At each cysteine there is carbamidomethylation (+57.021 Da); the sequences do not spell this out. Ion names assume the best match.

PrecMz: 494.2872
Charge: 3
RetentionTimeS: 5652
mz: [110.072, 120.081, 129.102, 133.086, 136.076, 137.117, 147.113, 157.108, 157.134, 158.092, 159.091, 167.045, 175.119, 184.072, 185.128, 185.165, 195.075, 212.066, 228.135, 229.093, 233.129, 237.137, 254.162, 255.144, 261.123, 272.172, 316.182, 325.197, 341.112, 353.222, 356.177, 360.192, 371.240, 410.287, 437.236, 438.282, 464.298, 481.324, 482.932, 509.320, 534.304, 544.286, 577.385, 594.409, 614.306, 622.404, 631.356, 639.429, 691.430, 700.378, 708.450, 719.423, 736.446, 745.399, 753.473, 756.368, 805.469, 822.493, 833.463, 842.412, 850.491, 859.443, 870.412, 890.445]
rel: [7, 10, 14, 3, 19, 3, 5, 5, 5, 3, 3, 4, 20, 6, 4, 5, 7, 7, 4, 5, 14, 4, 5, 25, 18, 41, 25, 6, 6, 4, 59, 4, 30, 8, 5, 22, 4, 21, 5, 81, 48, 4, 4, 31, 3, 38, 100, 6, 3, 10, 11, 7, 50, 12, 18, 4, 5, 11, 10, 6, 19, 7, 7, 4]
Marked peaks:
| m/z | ion |
|---|---|
| 136.076 | immonium Y |
| 157.108 | y1-H2O |
| 157.134 | AI-CO internal |
| 158.092 | y1-NH3 |
| 175.119 | y1 |
| 185.128 | AI internal |
| 228.135 | IN internal |
| 229.093 | NN internal |
| 233.129 | PY-CO internal |
| 237.137 | b2-NH3 |
| 254.162 | b2 |
| 255.144 | y2-NH3 |
| 261.123 | PY internal |
| 272.172 | y2 |
| 316.182 | y5(2+) |
| 325.197 | b3 |
| 360.192 | PYV internal |
| 371.240 | y3 |
| 410.287 | a4 |
| 438.282 | b4 |
| 481.324 | a5 |
| 509.320 | b5 |
| 534.304 | y4 |
| 594.409 | a6 |
| 622.404 | b6 |
| 631.356 | y5 |
| 708.450 | a7 |
| 719.423 | b7-NH3 |
| 736.446 | b7 |
| 745.399 | y6 |
| 822.493 | a8 |
| 833.463 | b8-NH3 |
| 842.412 | y7-NH3 |
| 850.491 | b8 |
| 859.443 | y7 |
Best match: RPAIAINNPYVPR, probability 0.99
PTMs: none; Molecular formula: C67H109N21O17; Calculated monoisotopic mass: 1479.8310 Da; Precursor mass error: +5.9 ppm; Intensity explained: 76%; Protein match: Kappa-casein (CSN3, P07498); Species: Homo sapiens; Precursor neutral mass: 1479.840 Da; Order not shown by the fragments: R1-P2

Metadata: The sample was sourced from Homo sapiens. Recorded for this sample: material: breast tumour tissue (FFPE) spiked with super-SILAC mix. The sample was digested using trypsin. Fragment ions were generated by HCD.